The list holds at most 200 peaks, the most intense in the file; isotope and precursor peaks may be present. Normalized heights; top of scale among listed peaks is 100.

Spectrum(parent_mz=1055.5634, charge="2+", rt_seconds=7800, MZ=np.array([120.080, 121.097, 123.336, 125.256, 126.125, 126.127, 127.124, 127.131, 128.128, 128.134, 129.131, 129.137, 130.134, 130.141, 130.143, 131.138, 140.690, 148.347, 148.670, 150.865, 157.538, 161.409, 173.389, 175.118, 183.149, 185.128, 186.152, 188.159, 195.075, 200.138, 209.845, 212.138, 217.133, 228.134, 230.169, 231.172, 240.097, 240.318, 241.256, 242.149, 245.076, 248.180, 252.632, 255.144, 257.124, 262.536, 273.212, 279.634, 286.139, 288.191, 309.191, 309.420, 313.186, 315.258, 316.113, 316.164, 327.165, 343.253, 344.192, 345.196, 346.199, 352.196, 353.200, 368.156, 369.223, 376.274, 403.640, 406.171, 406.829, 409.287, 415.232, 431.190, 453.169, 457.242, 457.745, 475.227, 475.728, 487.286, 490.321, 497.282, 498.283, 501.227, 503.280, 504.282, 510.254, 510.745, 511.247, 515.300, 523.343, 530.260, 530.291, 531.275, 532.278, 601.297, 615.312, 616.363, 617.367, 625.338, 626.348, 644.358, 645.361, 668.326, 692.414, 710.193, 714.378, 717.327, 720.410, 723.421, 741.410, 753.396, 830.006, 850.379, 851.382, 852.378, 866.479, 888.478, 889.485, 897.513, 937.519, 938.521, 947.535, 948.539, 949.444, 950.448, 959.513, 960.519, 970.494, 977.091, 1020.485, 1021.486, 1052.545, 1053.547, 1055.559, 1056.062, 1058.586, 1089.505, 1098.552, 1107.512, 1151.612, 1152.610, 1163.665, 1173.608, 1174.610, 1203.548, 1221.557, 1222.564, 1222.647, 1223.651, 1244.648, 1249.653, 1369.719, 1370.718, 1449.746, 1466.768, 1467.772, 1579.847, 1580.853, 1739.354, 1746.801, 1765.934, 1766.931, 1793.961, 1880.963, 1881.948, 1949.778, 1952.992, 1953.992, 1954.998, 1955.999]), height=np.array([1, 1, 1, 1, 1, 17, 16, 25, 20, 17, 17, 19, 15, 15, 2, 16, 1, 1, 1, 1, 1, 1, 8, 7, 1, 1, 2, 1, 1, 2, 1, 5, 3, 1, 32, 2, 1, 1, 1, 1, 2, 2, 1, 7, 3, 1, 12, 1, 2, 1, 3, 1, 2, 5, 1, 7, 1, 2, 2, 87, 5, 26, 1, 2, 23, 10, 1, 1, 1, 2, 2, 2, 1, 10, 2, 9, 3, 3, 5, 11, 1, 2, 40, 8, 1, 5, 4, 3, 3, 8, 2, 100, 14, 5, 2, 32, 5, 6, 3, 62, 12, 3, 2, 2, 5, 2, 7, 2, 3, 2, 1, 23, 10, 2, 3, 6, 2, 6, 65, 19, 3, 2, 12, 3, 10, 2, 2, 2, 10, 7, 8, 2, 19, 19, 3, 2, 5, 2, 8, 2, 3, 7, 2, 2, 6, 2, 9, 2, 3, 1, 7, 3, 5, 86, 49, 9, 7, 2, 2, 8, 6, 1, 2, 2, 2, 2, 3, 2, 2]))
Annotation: {"175.12": "y1", "369.22": "y3", "497.28": "y4", "625.34": "y5", "753.40": "y6", "866.48": "y7", "937.52": "y8", "1052.55": "y9", "1151.61": "y10", "1222.65": "y11", "1369.72": "y12", "1466.77": "y13", "1579.85": "y14", "1765.93": "y15", "345.20": "b1", "531.28": "b2", "644.36": "b3", "741.41": "b4", "888.48": "b5", "959.51": "b6", "1058.59": "b7", "1173.61": "b8", "1244.65": "b9", "255.14": "y2-NH3", "352.20": "y3-NH3", "1449.75": "y13-NH3", "503.28": "a2", "616.36": "a3", "1055.56": "parent++", "185.13": "internal AL", "242.15": "internal LQ", "257.12": "internal QQ", "286.14": "internal AVD", "313.19": "internal ALQ", "316.16": "internal PFA", "415.23": "internal PFAV", "530.26": "internal PFAVD", "601.30": "internal PFAVDA", "120.08": "Imm-F", "230.17": "intact tag", "126.13": "reporter", "126.13": "reporter", "127.12": "reporter", "127.13": "reporter", "128.13": "reporter", "128.13": "reporter", "129.13": "reporter", "129.14": "reporter", "130.13": "reporter", "130.14": "reporter", "130.14": "reporter", "131.14": "reporter", "231.17": "intact tag iso1", "346.20": "b1 iso1", "353.20": "y3-NH3 iso1", "498.28": "y4 iso1", "504.28": "a2 iso1", "532.28": "b2 iso1", "617.37": "a3 iso1", "626.35": "y5 iso1", "645.36": "b3 iso1", "889.49": "b5 iso1", "938.52": "y8 iso1", "960.52": "b6 iso1", "1053.55": "y9 iso1", "1056.06": "parent++ iso1", "1152.61": "y10 iso1", "1174.61": "b8 iso1", "1223.65": "y11 iso1", "1370.72": "y12 iso1", "1467.77": "y13 iso1", "1580.85": "y14 iso1", "1766.93": "y15 iso1"}
Putative peptide: (tmt)-DWLPFAVDALQQQPPR [99%]
Mods: a TMT 6/10/11-plex tag on the N-terminus; Formula: C95[13C]4H149N24[15N]O26; Mass error: -4.2 ppm; Intensity explained: 78%; Precursor neutral mass: 2109.112 Da; Order not shown by the fragments: none

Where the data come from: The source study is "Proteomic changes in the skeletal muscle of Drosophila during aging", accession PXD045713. Species: Drosophila melanogaster. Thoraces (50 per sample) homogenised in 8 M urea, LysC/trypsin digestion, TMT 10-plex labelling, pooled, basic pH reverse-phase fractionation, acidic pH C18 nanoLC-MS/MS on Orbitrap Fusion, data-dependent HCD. Recorded for this sample: run type: fraction series; strain: w1118; material: thorax (skeletal muscle), male; mixed conditions: age 1 week and 8 weeks; fraction: 4. Protease: trypsin. Instrument: Orbitrap Fusion, HCD.